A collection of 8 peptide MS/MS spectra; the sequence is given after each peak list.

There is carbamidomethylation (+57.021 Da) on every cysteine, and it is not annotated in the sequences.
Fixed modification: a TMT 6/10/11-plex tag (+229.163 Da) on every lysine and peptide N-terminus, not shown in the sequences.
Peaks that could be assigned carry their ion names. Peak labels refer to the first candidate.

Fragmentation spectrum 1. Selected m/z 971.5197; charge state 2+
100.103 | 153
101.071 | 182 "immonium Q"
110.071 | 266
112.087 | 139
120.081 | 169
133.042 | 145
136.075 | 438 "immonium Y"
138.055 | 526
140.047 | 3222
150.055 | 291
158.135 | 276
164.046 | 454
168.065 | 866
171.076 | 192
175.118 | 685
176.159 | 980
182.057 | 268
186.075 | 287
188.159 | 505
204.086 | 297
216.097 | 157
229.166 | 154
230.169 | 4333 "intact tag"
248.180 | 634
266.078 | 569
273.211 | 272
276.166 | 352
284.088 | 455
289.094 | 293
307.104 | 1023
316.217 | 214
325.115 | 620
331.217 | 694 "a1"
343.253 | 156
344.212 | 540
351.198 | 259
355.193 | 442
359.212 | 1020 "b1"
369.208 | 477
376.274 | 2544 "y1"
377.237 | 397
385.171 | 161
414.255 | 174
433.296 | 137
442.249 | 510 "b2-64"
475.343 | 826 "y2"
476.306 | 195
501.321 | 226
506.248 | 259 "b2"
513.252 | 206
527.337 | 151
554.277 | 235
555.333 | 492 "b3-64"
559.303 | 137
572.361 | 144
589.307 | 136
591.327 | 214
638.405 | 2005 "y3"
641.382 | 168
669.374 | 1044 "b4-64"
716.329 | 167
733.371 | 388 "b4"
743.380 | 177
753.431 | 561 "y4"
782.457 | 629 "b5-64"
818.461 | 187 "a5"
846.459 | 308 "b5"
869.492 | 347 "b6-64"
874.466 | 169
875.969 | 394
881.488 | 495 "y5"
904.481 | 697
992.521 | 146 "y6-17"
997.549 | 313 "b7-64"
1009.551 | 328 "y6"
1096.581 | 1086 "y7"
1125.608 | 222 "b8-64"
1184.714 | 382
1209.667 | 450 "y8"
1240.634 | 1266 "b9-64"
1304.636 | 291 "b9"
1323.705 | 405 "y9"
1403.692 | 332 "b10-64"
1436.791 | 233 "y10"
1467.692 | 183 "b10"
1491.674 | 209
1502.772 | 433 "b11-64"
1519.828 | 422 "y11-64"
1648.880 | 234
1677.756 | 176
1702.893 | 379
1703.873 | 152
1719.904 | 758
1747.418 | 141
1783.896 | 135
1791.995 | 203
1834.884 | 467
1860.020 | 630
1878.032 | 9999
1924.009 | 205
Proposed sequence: EM[Oxidation]LNLSQQDYVK (prob. 0.99)
Formula: C79[13C]8H142N18[15N]2O27S | Cleavages seen: 11 of 11 | Precursor neutral mass: 1941.025 Da | Residues the ladder does not order: none

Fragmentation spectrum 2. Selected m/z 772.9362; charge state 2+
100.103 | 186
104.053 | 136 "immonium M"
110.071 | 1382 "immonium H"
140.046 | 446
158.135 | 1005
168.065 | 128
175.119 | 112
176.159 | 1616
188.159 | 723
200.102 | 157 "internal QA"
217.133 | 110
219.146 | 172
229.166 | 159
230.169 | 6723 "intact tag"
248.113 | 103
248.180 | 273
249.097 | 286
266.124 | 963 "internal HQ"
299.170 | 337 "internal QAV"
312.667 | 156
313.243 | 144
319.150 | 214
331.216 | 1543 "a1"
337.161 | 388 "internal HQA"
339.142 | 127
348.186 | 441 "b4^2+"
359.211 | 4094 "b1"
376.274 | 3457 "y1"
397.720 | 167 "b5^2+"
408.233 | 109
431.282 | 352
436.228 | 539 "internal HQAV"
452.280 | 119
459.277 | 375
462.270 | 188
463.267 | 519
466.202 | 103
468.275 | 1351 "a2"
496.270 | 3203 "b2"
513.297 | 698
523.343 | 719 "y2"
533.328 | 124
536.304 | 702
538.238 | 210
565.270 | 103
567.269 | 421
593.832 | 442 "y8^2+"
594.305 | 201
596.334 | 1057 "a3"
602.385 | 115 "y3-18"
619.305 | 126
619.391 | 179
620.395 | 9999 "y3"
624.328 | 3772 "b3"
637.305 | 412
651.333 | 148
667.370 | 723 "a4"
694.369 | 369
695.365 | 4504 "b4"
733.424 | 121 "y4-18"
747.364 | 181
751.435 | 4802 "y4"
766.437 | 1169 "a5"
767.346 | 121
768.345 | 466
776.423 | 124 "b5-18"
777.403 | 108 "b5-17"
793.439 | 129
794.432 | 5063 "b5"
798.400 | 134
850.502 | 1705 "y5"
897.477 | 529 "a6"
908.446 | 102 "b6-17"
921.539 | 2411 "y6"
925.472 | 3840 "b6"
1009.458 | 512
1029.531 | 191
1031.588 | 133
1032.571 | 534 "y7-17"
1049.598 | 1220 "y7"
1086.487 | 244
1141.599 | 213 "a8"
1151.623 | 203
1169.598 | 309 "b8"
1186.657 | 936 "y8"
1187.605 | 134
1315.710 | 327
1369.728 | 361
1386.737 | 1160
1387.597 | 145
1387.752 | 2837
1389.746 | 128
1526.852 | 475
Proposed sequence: EHQAVMPFK (prob. 0.99)
Formula: C65[13C]8H115N15[15N]2O17S | Cleavages seen: 8 of 8 | Precursor neutral mass: 1543.858 Da | Residues the ladder does not order: none

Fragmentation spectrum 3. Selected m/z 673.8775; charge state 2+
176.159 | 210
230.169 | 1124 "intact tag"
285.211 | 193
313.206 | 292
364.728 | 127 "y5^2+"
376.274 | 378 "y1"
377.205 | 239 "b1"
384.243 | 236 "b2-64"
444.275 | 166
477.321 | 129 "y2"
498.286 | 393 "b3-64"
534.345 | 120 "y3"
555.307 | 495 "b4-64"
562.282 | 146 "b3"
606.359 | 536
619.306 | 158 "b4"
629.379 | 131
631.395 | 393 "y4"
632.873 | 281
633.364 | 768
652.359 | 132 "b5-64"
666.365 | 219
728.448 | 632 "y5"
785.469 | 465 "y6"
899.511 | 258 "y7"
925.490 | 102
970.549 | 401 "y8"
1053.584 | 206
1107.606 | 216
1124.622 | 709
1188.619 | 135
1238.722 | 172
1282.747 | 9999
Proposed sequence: M[Oxidation]ANGPPGTK (prob. 0.99)
Formula: C52[13C]8H101N13[15N]2O17S | Cleavages seen: 8 of 8 | Precursor neutral mass: 1345.740 Da | Residues the ladder does not order: none

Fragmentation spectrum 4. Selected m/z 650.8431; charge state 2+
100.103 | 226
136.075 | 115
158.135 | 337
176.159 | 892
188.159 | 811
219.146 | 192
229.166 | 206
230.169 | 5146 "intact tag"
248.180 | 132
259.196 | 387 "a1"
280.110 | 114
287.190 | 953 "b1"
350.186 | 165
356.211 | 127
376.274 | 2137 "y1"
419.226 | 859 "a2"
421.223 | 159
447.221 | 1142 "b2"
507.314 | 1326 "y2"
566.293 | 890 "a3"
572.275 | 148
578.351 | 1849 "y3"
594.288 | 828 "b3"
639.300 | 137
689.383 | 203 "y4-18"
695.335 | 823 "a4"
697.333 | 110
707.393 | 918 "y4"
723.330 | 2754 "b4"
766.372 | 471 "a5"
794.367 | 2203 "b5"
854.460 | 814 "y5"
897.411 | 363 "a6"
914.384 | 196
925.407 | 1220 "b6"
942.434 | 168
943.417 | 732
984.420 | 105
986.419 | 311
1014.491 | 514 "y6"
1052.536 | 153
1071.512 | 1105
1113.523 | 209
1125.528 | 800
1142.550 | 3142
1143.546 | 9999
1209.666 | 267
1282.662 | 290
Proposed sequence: GCFEAMK (prob. 0.99)
Formula: C51[13C]8H95N11[15N]2O15S2 | Cleavages seen: 6 of 6 | Precursor neutral mass: 1299.672 Da | Residues the ladder does not order: none

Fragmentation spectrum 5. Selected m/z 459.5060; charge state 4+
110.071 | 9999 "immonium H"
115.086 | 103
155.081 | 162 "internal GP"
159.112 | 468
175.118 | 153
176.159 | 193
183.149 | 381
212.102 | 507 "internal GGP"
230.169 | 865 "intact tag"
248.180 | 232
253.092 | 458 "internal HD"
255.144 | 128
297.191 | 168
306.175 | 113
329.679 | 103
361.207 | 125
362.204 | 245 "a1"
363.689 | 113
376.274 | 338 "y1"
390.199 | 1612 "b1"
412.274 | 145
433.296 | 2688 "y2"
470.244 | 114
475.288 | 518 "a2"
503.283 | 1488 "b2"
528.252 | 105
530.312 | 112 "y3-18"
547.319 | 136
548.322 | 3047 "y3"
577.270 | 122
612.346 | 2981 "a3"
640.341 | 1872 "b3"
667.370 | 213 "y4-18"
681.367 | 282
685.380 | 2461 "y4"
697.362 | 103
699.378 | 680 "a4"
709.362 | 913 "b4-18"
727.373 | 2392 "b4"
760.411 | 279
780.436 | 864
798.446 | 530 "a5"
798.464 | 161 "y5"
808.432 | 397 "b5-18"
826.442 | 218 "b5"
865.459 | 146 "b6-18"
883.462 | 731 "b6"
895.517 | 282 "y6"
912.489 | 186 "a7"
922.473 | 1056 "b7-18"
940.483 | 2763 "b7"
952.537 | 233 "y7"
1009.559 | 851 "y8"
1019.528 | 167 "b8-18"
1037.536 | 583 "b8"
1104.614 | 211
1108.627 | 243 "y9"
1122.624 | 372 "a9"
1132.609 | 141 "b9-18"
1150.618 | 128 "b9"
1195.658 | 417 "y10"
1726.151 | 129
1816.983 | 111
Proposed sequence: CLHSVGGPLHDGK (prob. 0.99)
Formula: C74[13C]8H133N21[15N]2O22S | Cleavages seen: 12 of 12 | Precursor neutral mass: 1833.995 Da | Residues the ladder does not order: none

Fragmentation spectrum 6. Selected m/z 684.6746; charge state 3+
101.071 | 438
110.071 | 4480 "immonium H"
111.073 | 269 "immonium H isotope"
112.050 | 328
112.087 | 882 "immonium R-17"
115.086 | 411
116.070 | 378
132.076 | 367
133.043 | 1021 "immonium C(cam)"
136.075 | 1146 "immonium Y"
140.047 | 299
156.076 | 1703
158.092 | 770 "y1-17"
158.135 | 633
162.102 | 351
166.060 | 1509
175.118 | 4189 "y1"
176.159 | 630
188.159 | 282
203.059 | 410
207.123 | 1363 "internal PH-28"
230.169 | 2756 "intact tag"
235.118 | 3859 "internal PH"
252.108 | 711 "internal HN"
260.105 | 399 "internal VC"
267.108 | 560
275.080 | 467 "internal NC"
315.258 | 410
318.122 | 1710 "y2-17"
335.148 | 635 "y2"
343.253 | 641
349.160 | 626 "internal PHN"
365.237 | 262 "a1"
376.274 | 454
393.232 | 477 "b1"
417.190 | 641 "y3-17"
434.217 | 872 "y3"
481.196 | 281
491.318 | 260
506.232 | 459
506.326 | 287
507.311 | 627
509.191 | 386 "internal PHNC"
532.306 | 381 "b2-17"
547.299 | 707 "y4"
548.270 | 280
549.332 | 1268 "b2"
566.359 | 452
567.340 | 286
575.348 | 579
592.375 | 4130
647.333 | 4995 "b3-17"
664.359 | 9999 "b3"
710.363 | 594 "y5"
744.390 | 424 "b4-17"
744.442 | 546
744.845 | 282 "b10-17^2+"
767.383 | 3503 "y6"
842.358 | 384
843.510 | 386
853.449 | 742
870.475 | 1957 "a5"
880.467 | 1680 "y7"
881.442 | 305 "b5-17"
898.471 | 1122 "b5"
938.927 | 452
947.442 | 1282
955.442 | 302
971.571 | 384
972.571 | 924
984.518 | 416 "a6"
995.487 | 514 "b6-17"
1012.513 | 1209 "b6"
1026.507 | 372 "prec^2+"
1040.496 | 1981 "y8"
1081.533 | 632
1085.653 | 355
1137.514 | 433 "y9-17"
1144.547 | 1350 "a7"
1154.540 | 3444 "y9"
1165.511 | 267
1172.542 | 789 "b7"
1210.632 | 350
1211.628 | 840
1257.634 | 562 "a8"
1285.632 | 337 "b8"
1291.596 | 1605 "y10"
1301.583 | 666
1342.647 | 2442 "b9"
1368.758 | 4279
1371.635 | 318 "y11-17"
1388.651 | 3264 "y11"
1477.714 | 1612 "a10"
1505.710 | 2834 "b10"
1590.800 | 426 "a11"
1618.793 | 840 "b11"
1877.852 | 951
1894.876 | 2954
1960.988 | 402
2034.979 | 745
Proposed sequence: YRDPHNCLGYIVCR (prob. 0.99)
Formula: C86[13C]4H139N26[15N]O24S2 | Cleavages seen: 13 of 13 | Precursor neutral mass: 2051.002 Da | Residues the ladder does not order: none

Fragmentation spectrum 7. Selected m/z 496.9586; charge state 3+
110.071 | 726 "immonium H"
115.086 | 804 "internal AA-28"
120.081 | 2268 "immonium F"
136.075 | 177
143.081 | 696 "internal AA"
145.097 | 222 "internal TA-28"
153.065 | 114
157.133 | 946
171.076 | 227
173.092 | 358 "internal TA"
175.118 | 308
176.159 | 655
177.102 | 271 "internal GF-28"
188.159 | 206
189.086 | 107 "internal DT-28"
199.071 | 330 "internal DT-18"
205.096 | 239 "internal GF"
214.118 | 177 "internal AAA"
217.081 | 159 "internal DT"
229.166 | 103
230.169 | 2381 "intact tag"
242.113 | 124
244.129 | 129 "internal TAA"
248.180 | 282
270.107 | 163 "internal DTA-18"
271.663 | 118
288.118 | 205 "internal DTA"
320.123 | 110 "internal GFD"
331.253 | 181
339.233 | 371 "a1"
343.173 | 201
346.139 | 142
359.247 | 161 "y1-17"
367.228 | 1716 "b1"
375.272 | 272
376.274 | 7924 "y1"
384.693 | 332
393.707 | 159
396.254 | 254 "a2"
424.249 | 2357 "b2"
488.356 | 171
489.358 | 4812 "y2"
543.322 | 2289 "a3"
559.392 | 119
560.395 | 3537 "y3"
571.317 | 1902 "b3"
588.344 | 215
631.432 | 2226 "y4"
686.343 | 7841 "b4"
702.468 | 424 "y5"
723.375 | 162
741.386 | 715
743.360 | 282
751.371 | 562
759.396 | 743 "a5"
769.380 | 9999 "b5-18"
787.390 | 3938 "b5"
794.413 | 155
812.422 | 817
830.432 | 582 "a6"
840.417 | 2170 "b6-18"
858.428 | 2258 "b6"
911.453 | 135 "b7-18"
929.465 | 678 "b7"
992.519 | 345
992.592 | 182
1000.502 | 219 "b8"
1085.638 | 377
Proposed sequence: HGFDTAAAIK (prob. 0.99)
Formula: C62[13C]8H111N15[15N]2O18 | Cleavages seen: 9 of 9 | Precursor neutral mass: 1487.854 Da | Residues the ladder does not order: none

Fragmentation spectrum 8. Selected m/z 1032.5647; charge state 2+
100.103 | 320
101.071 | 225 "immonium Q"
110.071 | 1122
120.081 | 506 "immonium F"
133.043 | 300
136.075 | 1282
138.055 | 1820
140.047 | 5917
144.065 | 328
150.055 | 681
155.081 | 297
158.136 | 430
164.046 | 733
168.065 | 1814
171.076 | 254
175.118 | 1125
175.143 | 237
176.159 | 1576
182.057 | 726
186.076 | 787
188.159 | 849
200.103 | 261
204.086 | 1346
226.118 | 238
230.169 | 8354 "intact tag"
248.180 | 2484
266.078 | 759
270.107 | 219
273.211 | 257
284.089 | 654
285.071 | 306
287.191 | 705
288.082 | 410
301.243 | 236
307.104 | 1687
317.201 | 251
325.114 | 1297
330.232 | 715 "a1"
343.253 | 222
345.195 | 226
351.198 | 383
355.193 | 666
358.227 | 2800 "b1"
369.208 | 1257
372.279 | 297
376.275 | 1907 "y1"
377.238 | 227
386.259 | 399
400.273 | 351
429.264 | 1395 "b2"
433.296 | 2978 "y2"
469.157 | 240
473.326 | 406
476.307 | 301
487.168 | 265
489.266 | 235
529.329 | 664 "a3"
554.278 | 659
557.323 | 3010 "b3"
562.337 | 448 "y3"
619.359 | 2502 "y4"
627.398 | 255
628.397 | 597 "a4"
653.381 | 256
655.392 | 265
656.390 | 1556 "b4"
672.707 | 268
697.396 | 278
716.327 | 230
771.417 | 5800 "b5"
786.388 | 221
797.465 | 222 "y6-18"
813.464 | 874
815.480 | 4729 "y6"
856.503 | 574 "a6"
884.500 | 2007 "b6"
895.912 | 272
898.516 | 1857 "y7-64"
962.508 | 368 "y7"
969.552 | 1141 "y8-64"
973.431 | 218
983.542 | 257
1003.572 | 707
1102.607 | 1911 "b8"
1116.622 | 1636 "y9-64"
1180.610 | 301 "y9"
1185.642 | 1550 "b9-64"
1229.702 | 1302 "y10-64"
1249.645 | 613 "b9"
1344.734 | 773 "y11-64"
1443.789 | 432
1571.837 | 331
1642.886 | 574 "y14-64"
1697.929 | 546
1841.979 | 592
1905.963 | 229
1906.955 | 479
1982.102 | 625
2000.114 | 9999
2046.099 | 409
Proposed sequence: QAQVDIFAM[Oxidation]PVGEGK (prob. 0.99)
Formula: C86[13C]8H152N20[15N]2O27S | Cleavages seen: 12 of 14 | Precursor neutral mass: 2063.115 Da | Residues the ladder does not order: F7-A8, P10-V11

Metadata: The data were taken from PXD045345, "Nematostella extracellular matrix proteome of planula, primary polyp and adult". Sample source (organism): Nematostella vectensis. Digestion enzyme: trypsin. Data were collected on Q Exactive.